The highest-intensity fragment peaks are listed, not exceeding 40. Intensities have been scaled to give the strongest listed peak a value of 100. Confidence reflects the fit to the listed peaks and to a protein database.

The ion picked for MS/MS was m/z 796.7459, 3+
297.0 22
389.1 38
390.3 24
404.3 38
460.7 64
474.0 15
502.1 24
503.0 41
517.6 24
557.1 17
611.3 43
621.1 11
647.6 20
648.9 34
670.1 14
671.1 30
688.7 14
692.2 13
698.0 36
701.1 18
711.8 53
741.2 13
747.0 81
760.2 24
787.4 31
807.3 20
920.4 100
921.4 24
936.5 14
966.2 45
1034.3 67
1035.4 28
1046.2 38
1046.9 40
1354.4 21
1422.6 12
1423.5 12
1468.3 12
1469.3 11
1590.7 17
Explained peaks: 297.0 -> y2 | 404.3 -> b6²⁺ | 460.7 -> b7²⁺ | 611.3 -> b4 | 647.6 -> b10²⁺ | 701.1 -> y6 | 711.8 -> b11²⁺ | 760.2 -> b12²⁺ | 807.3 -> b6 | 920.4 -> b7 | 921.4 -> b7 iso1 | 936.5 -> b16²⁺ | 966.2 -> y9 | 1034.3 -> b8 | 1035.4 -> b8 iso1 | 1046.9 -> b18²⁺ | 1354.4 -> y12 | 1422.6 -> b11 | 1423.5 -> b11 iso1 | 1468.3 -> y13 | 1469.3 -> y13 iso1 | 1590.7 -> b13
Suggested sequence: [TMT6plex]-AVPNPVINPYQPAPPSGYFM [probable, 90%]
Elemental formula: C110[13C]4H167N24[15N]O29S
Error: -1.2 ppm
Backbone bonds with an ion: 11 of 19
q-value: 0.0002
Taxon: Mus musculus
Measured neutral mass: 2387.216 Da
Residues whose order the peaks leave open: A1-N4, P5-V6, P9-Y10, P15-S16, G17-Y18, F19-M20

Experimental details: Organism(s): Mus musculus. The proteins had been digested by trypsin. MS/MS fragmentation: CID. Low-resolution MS/MS; allow 0.5 m/z on fragment masses.